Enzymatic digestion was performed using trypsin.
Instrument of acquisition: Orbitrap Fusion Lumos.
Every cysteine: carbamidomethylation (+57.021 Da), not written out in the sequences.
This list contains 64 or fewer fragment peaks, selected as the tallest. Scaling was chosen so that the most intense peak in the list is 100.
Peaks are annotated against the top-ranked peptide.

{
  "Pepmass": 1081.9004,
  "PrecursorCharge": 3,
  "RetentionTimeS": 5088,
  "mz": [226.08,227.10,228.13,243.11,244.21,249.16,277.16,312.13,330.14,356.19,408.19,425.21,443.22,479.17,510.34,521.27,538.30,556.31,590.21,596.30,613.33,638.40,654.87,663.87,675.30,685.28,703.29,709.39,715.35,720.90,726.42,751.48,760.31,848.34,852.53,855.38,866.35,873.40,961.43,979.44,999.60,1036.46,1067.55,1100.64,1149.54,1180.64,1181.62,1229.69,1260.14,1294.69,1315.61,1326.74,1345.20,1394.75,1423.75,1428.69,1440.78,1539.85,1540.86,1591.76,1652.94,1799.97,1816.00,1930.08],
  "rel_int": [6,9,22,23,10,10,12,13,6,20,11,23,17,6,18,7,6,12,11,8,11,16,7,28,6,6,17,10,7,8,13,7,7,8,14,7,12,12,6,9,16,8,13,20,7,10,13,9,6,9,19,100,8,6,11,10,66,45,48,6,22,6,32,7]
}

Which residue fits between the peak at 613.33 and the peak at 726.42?
Spacing 113.09 -> leucine or isoleucine (L/I), residue mass 113.08.

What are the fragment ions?
510.34 is y4 | 638.40 is y5 +Q | 751.48 is y6 +I | 852.53 is y7 +T | 999.60 is y8 +F | 1100.64 is y9 +T | 1229.69 is y10 +E | 1326.74 is y11 +P | 663.87 is y11++ | 1440.78 is y12 +N | 720.90 is y12++ | 1539.85 is y13 +V | 1652.94 is y14 +I | 1816.00 is y15 +Y | 228.13 is b2 +IN | 356.19 is b3 +Q | 443.22 is b4 +S | 556.31 is b5 +L | 613.33 is b6 +G | 726.42 is b7 +I | 1315.61 is b13 | 1428.69 is b14 +I | 1591.76 is b15 +Y | 654.87 is y11-H2O++ | 1423.75 is y12-NH3 | 425.21 is b4-H2O | 538.30 is b5-H2O | 596.30 is b6-NH3 | 709.39 is b7-NH3 | 227.10 is int(PE) | 243.11 is int(NQ) | 249.16 is int(IY-CO) | 277.16 is int(IY) | 312.13 is int(NQS-H2O) | 330.14 is int(NQS) | 1540.86 is y13 iso1

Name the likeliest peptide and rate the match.
INQSLGISDGSDQIYIVNPETFTIQHLIK, 0.99

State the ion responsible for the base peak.
m/z: 1326.74 | Ion: y11 | Description: the last 11 residues (PETFTIQHLIK), charge 1+

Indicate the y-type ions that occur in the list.
y4, y5, y6, y7, y8, y9, y10, y11, y12, y13, y14 and y15.